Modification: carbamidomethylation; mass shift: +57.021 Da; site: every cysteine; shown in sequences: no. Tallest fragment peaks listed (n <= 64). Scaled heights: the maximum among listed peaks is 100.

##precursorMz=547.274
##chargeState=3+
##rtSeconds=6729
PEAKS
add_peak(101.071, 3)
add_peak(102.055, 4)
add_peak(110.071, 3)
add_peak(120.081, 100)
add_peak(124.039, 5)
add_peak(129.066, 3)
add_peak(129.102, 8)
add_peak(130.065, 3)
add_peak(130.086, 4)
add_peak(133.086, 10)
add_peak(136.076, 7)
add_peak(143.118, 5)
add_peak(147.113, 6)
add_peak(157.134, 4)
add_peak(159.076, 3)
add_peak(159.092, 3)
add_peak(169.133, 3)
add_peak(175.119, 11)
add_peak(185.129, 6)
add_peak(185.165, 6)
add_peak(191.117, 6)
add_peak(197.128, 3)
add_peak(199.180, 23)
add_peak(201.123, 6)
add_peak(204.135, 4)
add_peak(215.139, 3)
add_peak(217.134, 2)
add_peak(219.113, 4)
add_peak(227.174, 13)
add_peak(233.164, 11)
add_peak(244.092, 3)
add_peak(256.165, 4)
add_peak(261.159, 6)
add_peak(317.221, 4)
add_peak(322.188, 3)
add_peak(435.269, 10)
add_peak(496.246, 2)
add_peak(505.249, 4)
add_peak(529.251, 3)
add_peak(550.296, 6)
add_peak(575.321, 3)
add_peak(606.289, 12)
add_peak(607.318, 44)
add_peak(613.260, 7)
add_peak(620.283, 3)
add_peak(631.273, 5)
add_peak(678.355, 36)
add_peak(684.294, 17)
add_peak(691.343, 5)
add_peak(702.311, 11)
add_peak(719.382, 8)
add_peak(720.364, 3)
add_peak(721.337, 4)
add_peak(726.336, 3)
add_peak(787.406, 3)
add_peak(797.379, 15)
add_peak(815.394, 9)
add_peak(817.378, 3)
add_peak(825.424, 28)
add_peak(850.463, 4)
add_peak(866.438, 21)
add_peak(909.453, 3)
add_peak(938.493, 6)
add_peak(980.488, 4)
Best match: AGTGGSEAALFAGDLFR, probability 99%
Modified residues: none
Chemical formula: C72H110N20O24
Theoretical neutral mass: 1638.8002 Da
Cleavages seen: 10 of 16
Observed mass: 1638.800 Da
Peak annotations:
mz,ion
101.071,a_2
102.055,E immonium
120.081,F immonium
129.066,b_2
157.134,internal AL-CO
159.076,internal GT
175.119,y_1
185.129,internal AL
191.117,internal FA-CO
219.113,internal FA
233.164,internal LF-CO
244.092,internal AGD
256.165,internal AAL
261.159,internal LF
322.188,y_2
435.269,y_3
550.296,y_4
607.318,y_5
613.260,b_8-H2O
631.273,b_8
678.355,y_6
684.294,b_9-H2O
702.311,b_9
797.379,b_10-H2O
815.394,b_10
825.424,y_7
938.493,y_8

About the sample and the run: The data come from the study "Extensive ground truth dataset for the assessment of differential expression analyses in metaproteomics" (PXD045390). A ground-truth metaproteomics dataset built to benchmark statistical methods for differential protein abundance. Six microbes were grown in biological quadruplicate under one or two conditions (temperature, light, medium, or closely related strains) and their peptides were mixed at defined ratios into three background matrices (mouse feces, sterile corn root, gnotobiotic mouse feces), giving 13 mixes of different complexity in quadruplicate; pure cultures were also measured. Digested with trypsin. Note that the data were acquired on Orbitrap Exploris 480 with HCD fragmentation.